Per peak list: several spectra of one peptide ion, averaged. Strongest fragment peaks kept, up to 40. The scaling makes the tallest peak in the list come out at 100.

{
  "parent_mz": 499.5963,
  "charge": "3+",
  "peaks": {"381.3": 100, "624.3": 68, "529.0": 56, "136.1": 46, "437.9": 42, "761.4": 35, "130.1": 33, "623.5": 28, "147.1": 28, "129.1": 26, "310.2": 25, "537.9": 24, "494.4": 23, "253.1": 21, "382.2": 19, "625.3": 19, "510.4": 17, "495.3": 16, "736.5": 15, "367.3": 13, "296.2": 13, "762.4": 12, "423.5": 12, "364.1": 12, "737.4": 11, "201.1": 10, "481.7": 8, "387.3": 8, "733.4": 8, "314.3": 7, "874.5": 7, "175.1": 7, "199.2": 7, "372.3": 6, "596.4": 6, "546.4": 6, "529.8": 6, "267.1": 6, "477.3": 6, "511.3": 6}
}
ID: HDEIEHILSLYK
Match confidence: 0.99
Modified residues: none; Explained intensity: 73%; Backbone bonds with an ion: 8 of 11; Residues the ladder does not order: H1-D2, E3-E5
Peak identities: 147.1 is y_1 +K | 310.2 is y_2 +Y | 423.5 is y_3 +L | 510.4 is y_4 +S | 623.5 is y_5 +L | 736.5 is y_6 +I | 253.1 is b_2 +HD | 624.3 is b_5 +EIE | 761.4 is b_6 +H | 381.3 is b_6(2+) | 874.5 is b_7 +I | 494.4 is b_8(2+) +L | 537.9 is b_9(2+) +S | 129.1 is y_1-H2O | 364.1 is b_3-H2O | 477.3 is b_4-H2O | 372.3 is b_6-H2O(2+) | 529.0 is b_9-H2O(2+) | 596.4 is a_5 | 136.1 is immonium Y | 511.3 is y_4 isotope | 625.3 is b_5 isotope | 762.4 is b_6 isotope

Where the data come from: The sample was obtained from Zea mays. Ion dissociation was performed by HCD. Expect fragment mass errors of up to 0.5 m/z.